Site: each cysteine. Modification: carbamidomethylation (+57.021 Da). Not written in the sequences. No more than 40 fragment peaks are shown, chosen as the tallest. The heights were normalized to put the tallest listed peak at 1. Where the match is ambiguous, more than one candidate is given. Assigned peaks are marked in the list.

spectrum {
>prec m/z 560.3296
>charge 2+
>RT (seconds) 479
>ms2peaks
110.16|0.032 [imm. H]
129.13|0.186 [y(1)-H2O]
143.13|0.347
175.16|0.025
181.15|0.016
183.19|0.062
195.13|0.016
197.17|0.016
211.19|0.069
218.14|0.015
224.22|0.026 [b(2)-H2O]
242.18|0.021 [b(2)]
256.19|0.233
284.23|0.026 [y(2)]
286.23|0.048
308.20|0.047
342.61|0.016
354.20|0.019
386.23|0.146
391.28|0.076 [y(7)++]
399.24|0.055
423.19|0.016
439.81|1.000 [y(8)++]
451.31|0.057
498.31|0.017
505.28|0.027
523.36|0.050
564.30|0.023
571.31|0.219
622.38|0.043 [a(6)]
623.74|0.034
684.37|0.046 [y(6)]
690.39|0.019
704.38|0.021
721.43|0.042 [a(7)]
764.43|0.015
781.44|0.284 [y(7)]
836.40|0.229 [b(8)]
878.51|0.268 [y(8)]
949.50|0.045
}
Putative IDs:
1. QLPPTIVSHK: good, 90%
Mods: none
Elemental formula: C51H86N14O14
Precursor error: -0.1 ppm
Share of listed intensity explained: 58%
Backbone bonds with an ion: 4 of 9

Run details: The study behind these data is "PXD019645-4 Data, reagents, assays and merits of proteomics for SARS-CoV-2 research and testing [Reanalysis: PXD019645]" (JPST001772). Proteins were digested with trypsin. Instrument: Orbitrap Fusion Lumos. Fragment m/z values are accurate only to about 0.5.